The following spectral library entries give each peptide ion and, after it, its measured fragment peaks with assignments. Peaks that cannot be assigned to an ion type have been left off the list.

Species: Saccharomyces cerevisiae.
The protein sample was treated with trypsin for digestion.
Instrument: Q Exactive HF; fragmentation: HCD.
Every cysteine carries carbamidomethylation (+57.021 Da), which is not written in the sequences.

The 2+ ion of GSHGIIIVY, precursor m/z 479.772
[110.072,845] [immonium H]
[136.076,999] [immonium Y]
[182.081,889] [y1]
[281.150,177] [y2]
[282.119,90] [b3]
[308.171,118] [int. HGI]
[339.142,255] [b4]
[421.256,69] [int. HGII]
[424.230,137] [a5]
[452.225,491] [b5]
[537.316,112] [a6]
[547.301,75] [b6-H2O]
[565.310,745] [b6]
[650.400,112] [a7]
[678.394,350] [b7]
ID confidence: 0.99